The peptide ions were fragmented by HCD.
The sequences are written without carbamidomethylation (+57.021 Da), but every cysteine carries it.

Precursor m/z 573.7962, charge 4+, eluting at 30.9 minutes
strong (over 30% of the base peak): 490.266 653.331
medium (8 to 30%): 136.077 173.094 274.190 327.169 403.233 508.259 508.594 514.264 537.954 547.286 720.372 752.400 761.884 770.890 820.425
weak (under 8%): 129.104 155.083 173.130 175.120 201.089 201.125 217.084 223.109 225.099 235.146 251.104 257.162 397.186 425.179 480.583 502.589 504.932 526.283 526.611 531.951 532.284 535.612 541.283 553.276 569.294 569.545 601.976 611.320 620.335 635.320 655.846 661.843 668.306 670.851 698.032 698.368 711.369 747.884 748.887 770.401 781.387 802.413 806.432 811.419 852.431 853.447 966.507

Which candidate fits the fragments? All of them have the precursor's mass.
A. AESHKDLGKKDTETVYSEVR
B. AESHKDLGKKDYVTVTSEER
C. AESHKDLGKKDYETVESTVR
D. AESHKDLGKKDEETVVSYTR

A
Match counts for b and y ions: 22 for A, 8 for B, 9 for C and 8 for D.

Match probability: 99%
Assignments:
y1	175.120
y2	274.190
y3	403.233
y4	490.266
y5	653.331
y5++	327.169
y6	752.400
y7	853.447
y18+++	698.032
b2	201.089
b4	425.179
b5	553.276
b6	668.306
b7	781.387
b9	966.507
b12++	655.846
b13++	720.372
b13+++	480.583
b14++	770.890
b14+++	514.264
b15++	820.425
b15+++	547.286
y2-NH3	257.162
y5-H2O	635.320
y13-NH3++	747.884
b14-H2O++	761.884
b15-H2O++	811.419
a2	173.094
a4	397.186
parent-H2O++++	569.294
parent-NH3++++	569.545
internal TV-CO	173.130
internal TV	201.125
internal ES	217.084
internal YS-CO	223.109
internal SH	225.099
internal YS	251.104
Y immonium	136.077
y18+++ iso1	698.368